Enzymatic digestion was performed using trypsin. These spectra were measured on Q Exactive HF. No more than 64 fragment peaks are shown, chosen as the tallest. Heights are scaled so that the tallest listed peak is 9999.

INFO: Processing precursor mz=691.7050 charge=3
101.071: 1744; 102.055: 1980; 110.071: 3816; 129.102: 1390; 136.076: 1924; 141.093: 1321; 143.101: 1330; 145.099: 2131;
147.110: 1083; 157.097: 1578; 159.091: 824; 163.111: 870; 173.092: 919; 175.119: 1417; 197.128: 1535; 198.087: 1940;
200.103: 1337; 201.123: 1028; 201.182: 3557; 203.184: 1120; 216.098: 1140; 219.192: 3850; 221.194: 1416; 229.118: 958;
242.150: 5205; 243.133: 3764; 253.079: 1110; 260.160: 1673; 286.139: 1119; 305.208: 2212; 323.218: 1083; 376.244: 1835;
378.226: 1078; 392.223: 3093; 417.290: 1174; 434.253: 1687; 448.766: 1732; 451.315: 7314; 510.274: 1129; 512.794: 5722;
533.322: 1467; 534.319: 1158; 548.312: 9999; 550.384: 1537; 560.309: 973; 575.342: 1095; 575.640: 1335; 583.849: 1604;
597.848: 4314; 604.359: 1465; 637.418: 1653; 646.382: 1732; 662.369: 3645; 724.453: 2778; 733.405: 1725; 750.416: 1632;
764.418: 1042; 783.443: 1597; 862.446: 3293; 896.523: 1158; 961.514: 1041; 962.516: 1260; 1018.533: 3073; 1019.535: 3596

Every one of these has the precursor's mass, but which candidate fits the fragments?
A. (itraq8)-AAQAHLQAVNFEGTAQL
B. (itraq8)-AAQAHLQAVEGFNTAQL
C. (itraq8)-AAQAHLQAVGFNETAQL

Best fit: B
For the b and y ions, the match counts are 11 for A, 13 for B and 11 for C.

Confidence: very high
Peak identities:
mz,ion
101.071,imm. Q
102.055,imm. E
110.071,imm. H
242.150,y2-18
243.133,y2-17
260.160,y2
286.139,int. VEG
376.244,b1
392.223,b5(2+)
448.766,b6(2+)
512.794,b7(2+)
548.312,b8(2+)
575.342,b3
597.848,b9(2+)
646.382,b4
662.369,b10(2+)
764.418,b12(2+)
783.443,b5
896.523,b6